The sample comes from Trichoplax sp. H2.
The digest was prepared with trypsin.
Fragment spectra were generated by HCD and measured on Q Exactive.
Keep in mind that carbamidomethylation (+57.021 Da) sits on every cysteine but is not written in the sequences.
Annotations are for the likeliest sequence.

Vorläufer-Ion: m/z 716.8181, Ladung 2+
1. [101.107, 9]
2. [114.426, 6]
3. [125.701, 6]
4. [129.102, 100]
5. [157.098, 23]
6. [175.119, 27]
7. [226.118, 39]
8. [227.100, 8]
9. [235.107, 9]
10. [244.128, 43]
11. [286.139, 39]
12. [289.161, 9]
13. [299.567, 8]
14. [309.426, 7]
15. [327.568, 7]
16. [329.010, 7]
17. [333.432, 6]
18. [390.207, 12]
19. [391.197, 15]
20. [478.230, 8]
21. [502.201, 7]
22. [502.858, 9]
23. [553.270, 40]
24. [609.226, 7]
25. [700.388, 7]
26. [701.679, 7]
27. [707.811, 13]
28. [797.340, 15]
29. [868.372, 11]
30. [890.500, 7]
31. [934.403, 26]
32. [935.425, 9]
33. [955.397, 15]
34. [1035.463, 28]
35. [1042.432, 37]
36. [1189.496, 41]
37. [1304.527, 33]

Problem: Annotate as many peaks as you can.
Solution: y1 (175.12), y3 (289.16), y4 (390.21), y5 (553.27), y7 (797.34), y8 (868.37), y9 (955.40), y10 (1042.43), y11 (1189.50), y12 (1304.53), b2 (244.13), b3 (391.20), b4 (478.23), b2-H2O (226.12), b2-NH3 (227.10), a1 (101.11), p-H2O 2+ (707.81), int FS (235.11)

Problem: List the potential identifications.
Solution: KDFSSAEDYTGGR, very high, 99%

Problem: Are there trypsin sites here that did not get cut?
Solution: missed=1; after K1.

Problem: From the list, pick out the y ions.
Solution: y1, y3, y4, y5, y7, y8, y9, y10, y11 and y12.

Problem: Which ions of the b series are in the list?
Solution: b2, b3 and b4.